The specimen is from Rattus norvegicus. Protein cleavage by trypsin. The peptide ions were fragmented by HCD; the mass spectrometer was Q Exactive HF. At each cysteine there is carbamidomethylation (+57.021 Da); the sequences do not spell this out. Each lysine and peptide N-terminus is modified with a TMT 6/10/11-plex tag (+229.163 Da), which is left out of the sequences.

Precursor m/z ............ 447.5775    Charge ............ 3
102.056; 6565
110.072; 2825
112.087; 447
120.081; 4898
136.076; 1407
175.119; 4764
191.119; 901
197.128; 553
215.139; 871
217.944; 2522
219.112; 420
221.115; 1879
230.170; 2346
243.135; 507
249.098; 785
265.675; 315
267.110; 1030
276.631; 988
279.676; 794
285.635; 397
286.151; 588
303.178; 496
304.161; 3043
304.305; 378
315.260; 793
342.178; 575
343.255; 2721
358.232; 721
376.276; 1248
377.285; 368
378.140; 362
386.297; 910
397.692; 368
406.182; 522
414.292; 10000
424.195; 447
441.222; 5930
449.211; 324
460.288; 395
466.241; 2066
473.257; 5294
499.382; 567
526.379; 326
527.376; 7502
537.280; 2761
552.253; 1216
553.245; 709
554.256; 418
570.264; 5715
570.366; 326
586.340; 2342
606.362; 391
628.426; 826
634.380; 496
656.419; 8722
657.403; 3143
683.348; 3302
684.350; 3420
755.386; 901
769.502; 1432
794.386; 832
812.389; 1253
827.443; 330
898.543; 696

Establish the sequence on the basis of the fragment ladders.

With m/z 447.5775 and charge 3+, the precursor has a neutral mass of 1339.711 Da.

y series, read from the C-terminus, starting from water plus a proton (19.018):
y1 175.119: +156.101 = R
y2 303.178: +128.059 = Q
y3 466.241: +163.063 = Y
y4 537.280: +71.039 = A
y5 684.350: +147.070 = F
y6 755.386: +71.036 = A
Remainder from the last y ion to MH+: 585.33 = an unassigned stretch

b series, read from the N-terminus, beginning at a proton (1.007):
b1 358.232: +357.225 = Q with the terminal +229.16
b2 473.257: +115.025 = D
b3 586.340: +113.083 = L/I

With a calculated mass of 1339.709 Da, QDIAFAYQR is the matched peptide. The mass differences alone cannot distinguish L from I.

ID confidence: high, 99%
What each peak is: y1 = 175.12; y2 = 303.18; y3 = 466.24; y4 = 537.28; y5 = 684.35; y6 = 755.39; b1 = 358.23; b2 = 473.26; b3 = 586.34; y2-NH3 = 286.15; y3-NH3 = 449.21; immonium R-NH3 = 112.09; immonium F = 120.08; immonium Y = 136.08; intact tag = 230.17
Probably co-isolated: LALELEHER, charge 3, m/z 446.92; its peaks: y2 = 304.16; b2 = 414.29; y3 = 441.22; b3 = 527.38; y4 = 570.26; b4 = 656.42; y5 = 683.35; b5 = 769.50; y6 = 812.39; b6 = 898.54